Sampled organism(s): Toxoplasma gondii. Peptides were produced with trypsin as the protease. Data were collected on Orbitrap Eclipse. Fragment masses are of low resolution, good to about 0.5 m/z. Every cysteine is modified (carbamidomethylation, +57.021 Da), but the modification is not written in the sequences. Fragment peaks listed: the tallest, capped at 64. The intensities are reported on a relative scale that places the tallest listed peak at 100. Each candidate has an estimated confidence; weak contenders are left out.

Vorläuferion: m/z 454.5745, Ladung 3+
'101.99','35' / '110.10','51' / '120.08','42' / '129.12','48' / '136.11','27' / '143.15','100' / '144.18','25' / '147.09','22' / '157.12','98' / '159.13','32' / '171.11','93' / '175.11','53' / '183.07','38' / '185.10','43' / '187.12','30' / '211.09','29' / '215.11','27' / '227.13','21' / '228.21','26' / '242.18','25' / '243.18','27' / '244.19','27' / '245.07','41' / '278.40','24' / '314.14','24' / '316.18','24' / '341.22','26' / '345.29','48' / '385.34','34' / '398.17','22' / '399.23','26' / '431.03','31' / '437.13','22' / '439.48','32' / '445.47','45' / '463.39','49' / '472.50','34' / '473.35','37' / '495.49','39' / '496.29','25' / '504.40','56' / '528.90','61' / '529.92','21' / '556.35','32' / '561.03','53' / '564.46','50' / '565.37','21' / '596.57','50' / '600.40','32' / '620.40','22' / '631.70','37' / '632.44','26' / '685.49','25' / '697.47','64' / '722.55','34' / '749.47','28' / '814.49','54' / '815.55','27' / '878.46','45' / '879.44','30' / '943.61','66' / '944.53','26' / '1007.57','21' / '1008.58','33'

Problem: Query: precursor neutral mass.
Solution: Subtract 1.00728 from the m/z and multiply the result by 3: 1360.702 Da.

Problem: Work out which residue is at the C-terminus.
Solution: The residue is arginine (R).

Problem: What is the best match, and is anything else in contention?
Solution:
1) VAALEEEM[+15.9949]KGLR | confident, 99%

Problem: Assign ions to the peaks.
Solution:
* 143.15 = a2
* 157.12 = y1-H2O
* 171.11 = b2
* 175.11 = y1
* 242.18 = b3
* 345.29 = y3
* 398.17 = y10+++
* 445.47 = b8++
* 473.35 = y4
* 504.40 = y8++
* 561.03 = y9++
* 596.57 = y10++
* 620.40 = y5
* 631.70 = y11++
* 749.47 = y6
* 878.46 = y7
* 879.44 = y7 isotope
* 1007.57 = y8

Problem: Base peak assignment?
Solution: Identity of m/z 143.15: a2 - the first 2 residues (VA), charge 1+, minus CO.